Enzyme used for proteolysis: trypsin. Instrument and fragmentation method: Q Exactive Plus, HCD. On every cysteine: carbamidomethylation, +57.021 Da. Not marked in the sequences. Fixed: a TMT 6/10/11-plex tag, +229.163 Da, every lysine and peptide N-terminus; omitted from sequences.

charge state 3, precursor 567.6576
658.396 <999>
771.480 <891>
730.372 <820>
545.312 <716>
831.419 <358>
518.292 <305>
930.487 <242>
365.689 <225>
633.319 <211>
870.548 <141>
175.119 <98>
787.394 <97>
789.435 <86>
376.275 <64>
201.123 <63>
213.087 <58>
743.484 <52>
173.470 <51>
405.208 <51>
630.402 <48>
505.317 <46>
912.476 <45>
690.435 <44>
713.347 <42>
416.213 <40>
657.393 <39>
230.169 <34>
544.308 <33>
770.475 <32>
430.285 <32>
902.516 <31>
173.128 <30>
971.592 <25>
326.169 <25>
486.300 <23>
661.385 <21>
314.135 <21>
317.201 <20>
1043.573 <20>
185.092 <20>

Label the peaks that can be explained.
ion	m/z
y1 +R	175.119
y3 +TE	405.208
y4 +L	518.292
y5 +D	633.319
y6 +P	730.372
y6^2+	365.689
y7 +T	831.419
y7^2+	416.213
y8 +V	930.487
y9 +L	1043.573
b1 +S	317.201
b2 +L	430.285
b3 +D	545.312
b4 +I	658.396
b5 +L	771.480
b6 +V	870.548
b7 +T	971.592
y6-NH3	713.347
y8-H2O	912.476
a4	630.402
a5	743.484
VT-CO internal	173.128
PD-CO internal	185.092
VT internal	201.123
PD internal	213.087
TPD internal	314.135
PDL internal	326.169
intact tag	230.169

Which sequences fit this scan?
SLDILVTPDLTER (0.99)